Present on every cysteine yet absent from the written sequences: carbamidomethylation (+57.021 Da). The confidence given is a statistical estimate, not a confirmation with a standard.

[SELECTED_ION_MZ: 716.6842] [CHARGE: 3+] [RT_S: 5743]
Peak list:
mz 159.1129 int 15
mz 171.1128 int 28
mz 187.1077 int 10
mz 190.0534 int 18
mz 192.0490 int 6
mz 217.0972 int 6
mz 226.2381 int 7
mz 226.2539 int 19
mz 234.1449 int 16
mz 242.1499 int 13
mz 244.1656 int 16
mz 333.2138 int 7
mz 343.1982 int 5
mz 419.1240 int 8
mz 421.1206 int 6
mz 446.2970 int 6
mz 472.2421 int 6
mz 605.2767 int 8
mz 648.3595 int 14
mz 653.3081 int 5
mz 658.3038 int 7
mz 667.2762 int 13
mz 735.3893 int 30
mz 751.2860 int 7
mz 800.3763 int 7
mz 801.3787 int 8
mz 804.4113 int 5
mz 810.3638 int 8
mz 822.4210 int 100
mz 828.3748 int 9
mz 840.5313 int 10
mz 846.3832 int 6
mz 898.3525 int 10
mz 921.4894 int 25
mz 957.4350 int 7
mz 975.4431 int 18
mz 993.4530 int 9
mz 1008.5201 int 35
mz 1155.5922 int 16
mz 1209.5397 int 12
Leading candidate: AVATEADSTFFSVSSSDLVSK
Confidence: secure, 99%
Could also be: nothing close
Modified residues: none
Calculated mass: 2147.0270 Da
Intensity explained: 70%
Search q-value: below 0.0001
From protein: Protein SUPPRESSOR OF K(+) TRANSPORT GROWTH DEFECT 1 (SKD1, Q9ZNT0)
Residues: 184-204
Residues whose order the peaks leave open: A1-V2, A6-D7, S8-T9, S16-D17, S20-K21
Marked peaks: 234.1449 -> y2, 333.2138 -> y3, 446.2970 -> y4, 648.3595 -> y6, 735.3893 -> y7, 822.4210 -> y8, 921.4894 -> y9, 1008.5201 -> y10, 1155.5922 -> y11, 171.1128 -> b2, 242.1499 -> b3, 343.1982 -> b4, 472.2421 -> b5, 658.3038 -> b7, 846.3832 -> b9, 993.4530 -> b10, 804.4113 -> y8-18, 828.3748 -> b9-18, 975.4431 -> b10-18, 1209.5397 -> b12-18, 159.1129 -> SV-28 internal, 187.1077 -> SV internal

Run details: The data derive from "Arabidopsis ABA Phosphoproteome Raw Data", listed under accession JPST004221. Sample: Arabidopsis thaliana. Sample conditions: strain: Col-0; genotype: wild type; material: shoot; treatment: abscisic acid (ABA); dose: 50 µM; time: 90 min; extract: phosphopeptide enrichment (HAMMOC). The proteins had been digested by trypsin. For these measurements the instrument was Q Exactive and fragmentation was done by HCD.